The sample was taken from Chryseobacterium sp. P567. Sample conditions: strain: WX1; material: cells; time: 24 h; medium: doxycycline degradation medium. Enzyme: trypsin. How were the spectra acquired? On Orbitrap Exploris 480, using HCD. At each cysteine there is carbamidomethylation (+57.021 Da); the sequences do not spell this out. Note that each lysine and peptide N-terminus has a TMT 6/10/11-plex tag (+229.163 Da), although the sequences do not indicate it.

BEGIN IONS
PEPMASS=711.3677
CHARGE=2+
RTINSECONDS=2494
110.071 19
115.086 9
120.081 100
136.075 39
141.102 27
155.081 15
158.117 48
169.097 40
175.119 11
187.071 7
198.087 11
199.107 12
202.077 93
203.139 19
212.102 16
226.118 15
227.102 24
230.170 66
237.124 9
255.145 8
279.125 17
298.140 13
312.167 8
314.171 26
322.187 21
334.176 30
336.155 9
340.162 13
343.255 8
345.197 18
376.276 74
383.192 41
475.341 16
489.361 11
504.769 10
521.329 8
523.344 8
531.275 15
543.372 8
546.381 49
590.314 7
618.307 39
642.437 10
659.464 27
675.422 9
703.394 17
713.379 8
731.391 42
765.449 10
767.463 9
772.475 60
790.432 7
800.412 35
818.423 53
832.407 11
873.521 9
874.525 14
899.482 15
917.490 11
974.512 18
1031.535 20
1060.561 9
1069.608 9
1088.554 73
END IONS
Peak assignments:
120.081,F immonium
1088.554,b9
230.170,intact tag
818.423,b5
731.391,b4
618.307,b3
800.412,b5-H2O
334.176,y3
1031.535,b8
974.512,b7
345.197,b1
703.394,a4
212.102,int GGP
226.118,int GPA
531.275,b2
899.482,b6-H2O
917.490,b6
1060.561,a9
237.124,y2
713.379,b4-H2O
790.432,a5
590.314,a3
Peptide: DWSISVGGGPAF
Posterior probability: 99%
Close rivals: none
Theoretical neutral mass: 1420.7190 Da
Precursor error: +1.3 ppm
Intensity explained: 41%
Source protein: OmpA family protein (EU348_05915, A0A411DK75)
Neutral mass: 1420.721 Da
Residues whose order the peaks leave open: A11-F12